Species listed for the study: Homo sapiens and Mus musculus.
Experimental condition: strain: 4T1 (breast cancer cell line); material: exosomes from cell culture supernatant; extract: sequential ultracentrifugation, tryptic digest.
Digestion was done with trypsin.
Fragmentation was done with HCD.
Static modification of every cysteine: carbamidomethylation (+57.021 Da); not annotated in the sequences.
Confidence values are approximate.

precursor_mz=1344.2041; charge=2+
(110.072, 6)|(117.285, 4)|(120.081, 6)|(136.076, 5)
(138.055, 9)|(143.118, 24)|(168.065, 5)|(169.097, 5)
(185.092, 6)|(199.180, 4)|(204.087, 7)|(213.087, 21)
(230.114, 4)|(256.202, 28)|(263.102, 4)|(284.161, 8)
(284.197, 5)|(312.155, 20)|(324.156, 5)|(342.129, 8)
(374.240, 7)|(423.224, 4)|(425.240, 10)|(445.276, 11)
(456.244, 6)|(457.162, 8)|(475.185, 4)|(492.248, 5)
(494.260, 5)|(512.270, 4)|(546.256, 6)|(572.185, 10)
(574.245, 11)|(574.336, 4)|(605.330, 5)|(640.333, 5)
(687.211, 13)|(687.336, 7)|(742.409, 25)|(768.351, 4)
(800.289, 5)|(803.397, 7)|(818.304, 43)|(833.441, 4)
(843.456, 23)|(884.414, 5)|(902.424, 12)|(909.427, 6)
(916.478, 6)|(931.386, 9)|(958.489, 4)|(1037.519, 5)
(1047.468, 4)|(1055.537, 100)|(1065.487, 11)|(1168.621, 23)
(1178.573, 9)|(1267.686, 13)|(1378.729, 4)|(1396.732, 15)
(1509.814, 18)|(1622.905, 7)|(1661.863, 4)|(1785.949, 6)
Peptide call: DFPDVLSGAYIIEVIPDTPAEAGGLK (65%); DFPDVISGAYIIEVIPDTPAEAGGLK (25%)
Leucine and isoleucine cannot be told apart here.
Precursor neutral mass: 2686.394 Da
Ions assigned, assuming the first: 374.240 is y4 | 445.276 is y5 +A | 742.409 is y8 +PAE | 843.456 is y9 +T | 958.489 is y10 +D | 1055.537 is y11 +P | 1168.621 is y12 +I | 1267.686 is y13 +V | 1396.732 is y14 +E | 1509.814 is y15 +I | 1622.905 is y16 +I | 1785.949 is y17 +Y | 263.102 is b2 +DF | 475.185 is b4 +PD | 574.245 is b5 +V | 687.336 is b6 +L | 902.424 is b9 +SGA | 1065.487 is b10 +Y | 1178.573 is b11 +I | 1037.519 is y11-18 | 1378.729 is y14-18 | 884.414 is b9-18 | 546.256 is a5 | 169.097 is internal PA | 185.092 is internal PD-28 | 213.087 is internal PD | 312.155 is internal PDV | 425.240 is internal PDVL | 512.270 is internal PDVLS | 120.081 is imm F | 136.076 is imm Y